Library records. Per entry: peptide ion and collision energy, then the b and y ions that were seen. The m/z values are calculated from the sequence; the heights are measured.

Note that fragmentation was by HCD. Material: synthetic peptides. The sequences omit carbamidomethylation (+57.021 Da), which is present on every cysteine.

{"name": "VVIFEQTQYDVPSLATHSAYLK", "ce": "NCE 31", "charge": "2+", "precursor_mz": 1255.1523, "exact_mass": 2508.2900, "peak_mz": [147.1128,199.1441,260.1969,312.2282,423.2602,459.2966,494.2973,581.3293,588.3392,716.3978,718.3882,817.4454,819.4359,890.4730,945.5040,1090.5891,1125.5575,1187.6418,1223.5942,1286.7103,1322.6627,1401.7373,1564.8005,1692.8591,1793.9069], "I": [8,69,8,59,13,15,11,20,22,12,26,19,28,22,11,6,7,100,7,21,6,21,20,5,10], "label": ["y1","b2","y2","b3","y3","b4","y4","y5","b5","b6","y6","b7","y7","y8","b8","y10","b20 2+","y11","b10","y12","b11","y13","y14","y15","y16"]}

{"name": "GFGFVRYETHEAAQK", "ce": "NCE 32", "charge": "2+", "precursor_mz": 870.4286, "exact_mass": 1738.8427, "peak_mz": [147.1128,205.0972,262.1186,275.1714,346.2085,409.1870,417.2456,546.2882,597.7881,662.3094,664.3566,666.3387,683.3471,697.8280,733.3466,768.3837,784.3948,797.3759,827.4199,956.4625,1057.5101,1076.5007,1194.5691,1323.6117,1394.6488,1465.6859], "I": [11,3,5,13,24,4,26,11,34,92,7,2,6,100,60,5,5,37,3,20,26,4,21,31,17,20], "label": ["y1","b2","b3","y2","y3","b4","y4","y5","b10 2+","b11 2+","b6","y11 2+","y6","b12 2+","b13 2+","y13 2+","y7","b14 2+","b7","b8","b9","y9","b10","b11","b12","b13"]}

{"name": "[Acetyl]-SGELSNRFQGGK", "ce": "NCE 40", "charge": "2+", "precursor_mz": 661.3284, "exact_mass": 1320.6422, "peak_mz": [147.1128,187.0713,204.1343,261.1557,316.1139,389.2143,403.7170,429.1980,447.2330,503.7751,516.2300,536.2827,568.2964,596.8071,692.3839,786.3741,806.4268,893.4588,933.4424,1006.5428,1061.5011,1118.5225,1135.5854,1192.6069], "I": [23,100,23,41,43,7,1,9,5,6,3,9,1,3,6,14,15,57,4,28,5,4,3,5], "label": ["y1","b2","y2","y3","b3","y4","y7 2+","b4","y8 2+","y9 2+","b5","y5","y10 2+","y11 2+","y6","b7","y7","y8","b8","y9","b9","b10","y10","y11"]}

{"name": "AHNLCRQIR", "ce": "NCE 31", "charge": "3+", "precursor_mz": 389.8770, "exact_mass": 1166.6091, "peak_mz": [175.1190,209.1033,288.2030,323.1462,366.7003,416.2616,423.2423,480.2638,548.7933], "I": [17,24,3,3,3,6,19,100,12], "label": ["y1","b2","y2","b3","y5 2+","y3","y6 2+","y7 2+","y8 2+"]}

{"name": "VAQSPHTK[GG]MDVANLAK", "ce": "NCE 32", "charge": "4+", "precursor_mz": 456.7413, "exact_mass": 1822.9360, "peak_mz": [147.1128,171.1128,218.1499,299.1714,331.2340,365.5186,445.2769,516.3140,602.8214,615.3824,671.3508,719.8772,730.4094,763.3932,861.4499,1204.6354], "I": [88,58,63,40,26,7,57,100,8,36,52,25,45,31,28,10], "label": ["y1","b2","y2","b3","y3","b9 3+","y4","y5","y10 2+","y6","y11 2+","y12 2+","y7","y13 2+","y8","y10"]}

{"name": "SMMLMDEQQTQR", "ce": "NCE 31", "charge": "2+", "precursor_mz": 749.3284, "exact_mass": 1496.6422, "peak_mz": [175.1190,219.0798,303.1775,350.1203,404.2252,463.2043,532.2838,574.7719,594.2448,640.2921,660.3423,709.2718,789.3849,904.4119,1035.4524,1148.5365,1279.5769], "I": [15,71,9,72,20,17,19,4,3,2,25,2,35,84,100,42,20], "label": ["y1","b2","y2","b3","y3","b4","y4","y9 2+","b5","y10 2+","y5","b6","y6","y7","y8","y9","y10"]}

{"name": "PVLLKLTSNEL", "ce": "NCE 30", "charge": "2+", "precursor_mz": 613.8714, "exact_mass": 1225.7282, "peak_mz": [132.1019,197.1284,261.1445,310.2125,375.1874,423.2966,462.2195,483.8028,548.3240,551.3915,563.2672,664.4756,676.3512,765.5233,804.4462,852.5553,917.5302,966.5983,1030.6143,1095.6409,1129.6827], "I": [12,100,4,43,4,17,4,5,21,8,3,10,6,10,22,4,26,9,65,10,13], "label": ["y1","b2","y2","b3","y3","b4","y4","b9 2+","b10 2+","b5","y5","b6","y6","b7","y7","b8","y8","b9","y9","b10","y10"]}